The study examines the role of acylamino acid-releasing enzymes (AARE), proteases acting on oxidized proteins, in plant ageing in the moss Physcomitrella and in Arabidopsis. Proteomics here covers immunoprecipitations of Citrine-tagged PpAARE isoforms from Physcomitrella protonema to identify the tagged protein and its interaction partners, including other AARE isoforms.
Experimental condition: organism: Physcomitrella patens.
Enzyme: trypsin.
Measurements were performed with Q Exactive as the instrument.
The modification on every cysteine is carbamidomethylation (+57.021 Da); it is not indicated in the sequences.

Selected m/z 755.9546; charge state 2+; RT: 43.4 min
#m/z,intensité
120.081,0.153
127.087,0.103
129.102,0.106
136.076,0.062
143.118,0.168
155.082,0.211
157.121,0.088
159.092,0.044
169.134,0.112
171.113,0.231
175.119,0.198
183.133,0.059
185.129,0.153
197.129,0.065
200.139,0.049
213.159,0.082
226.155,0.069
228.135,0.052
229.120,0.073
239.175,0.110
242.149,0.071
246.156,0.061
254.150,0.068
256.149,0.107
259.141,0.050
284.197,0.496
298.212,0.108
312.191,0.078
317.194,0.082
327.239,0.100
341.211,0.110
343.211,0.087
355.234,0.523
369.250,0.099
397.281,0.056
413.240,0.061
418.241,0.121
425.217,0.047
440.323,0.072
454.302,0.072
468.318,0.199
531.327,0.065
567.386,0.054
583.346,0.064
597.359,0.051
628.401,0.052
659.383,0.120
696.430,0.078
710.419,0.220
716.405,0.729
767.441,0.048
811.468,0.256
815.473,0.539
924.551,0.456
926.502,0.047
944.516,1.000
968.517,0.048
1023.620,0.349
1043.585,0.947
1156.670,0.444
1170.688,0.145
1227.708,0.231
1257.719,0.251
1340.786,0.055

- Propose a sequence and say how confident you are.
  AVLALVEVGQITAAR (confidence 0.99)

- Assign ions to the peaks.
  a2 at 143.118, b2 at 171.113, y1 at 175.119, internal LA at 185.129, internal VL at 213.159, internal VE at 229.120, internal QI at 242.149, y2 at 246.156, b3 at 284.197, internal LAL at 298.212, y3 at 317.194, a4 at 327.239, b4 at 355.234, internal VLAL at 397.281, internal ALVE at 413.240, y4 at 418.241, a5 at 440.323, b5 at 468.318, y5 at 531.327, b6 at 567.386, y6 at 659.383, b7 at 696.430, y7 at 716.405, y8 at 815.473, y9-H2O at 926.502, y9 at 944.516, y10 at 1043.585, y11 at 1156.670, y12 at 1227.708, y13 at 1340.786